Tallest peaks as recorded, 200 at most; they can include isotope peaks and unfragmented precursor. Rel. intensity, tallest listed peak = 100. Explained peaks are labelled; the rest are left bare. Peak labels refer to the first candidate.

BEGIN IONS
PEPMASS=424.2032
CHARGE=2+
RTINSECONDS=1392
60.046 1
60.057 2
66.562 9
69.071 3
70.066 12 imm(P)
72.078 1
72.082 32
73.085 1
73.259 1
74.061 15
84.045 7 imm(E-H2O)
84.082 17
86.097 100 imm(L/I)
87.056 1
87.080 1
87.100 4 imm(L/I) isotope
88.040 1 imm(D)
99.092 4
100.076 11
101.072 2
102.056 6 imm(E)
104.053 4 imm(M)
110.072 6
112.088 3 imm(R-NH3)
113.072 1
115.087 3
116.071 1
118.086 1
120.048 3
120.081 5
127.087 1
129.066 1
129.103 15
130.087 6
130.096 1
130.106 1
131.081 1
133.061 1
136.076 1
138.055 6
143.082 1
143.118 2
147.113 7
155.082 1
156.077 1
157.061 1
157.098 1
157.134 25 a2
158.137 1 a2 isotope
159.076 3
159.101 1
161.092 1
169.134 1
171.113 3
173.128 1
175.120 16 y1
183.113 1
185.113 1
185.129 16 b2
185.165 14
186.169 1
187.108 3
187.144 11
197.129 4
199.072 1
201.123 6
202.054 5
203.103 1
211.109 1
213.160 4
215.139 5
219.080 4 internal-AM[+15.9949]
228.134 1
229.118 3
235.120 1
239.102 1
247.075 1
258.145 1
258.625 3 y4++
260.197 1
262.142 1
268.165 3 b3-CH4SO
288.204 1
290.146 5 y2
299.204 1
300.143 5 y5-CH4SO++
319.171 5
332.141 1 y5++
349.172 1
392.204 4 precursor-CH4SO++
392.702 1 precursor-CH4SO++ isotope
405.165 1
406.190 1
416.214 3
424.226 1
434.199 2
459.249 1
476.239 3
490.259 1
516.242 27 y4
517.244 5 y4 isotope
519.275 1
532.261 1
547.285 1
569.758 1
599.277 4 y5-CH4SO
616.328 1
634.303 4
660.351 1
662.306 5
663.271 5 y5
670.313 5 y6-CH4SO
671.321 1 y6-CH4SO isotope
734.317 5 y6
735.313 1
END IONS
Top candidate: IAM[+15.9949]PEDR
ID confidence: secure, 99%
Modified residues: oxidation on M3
Calculated mass: 846.3906 Da
Share of listed intensity explained: 49%
Cleavages seen: 5 of 6
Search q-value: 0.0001
Protein's organism: Paracoccus denitrificans
Neutral mass: 846.392 Da

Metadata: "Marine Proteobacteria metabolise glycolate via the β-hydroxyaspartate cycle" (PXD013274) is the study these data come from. Species: Paracoccus denitrificans PD1222. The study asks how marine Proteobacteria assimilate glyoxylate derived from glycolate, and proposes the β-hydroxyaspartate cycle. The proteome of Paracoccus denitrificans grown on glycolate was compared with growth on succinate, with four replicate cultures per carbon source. Conditions of this sample: strain: PD1222; material: cells; time: mid-exponential phase; extract: SDS lysate, tryptic peptides (SP3). The proteins underwent trypsin digestion. MS used: Q Exactive.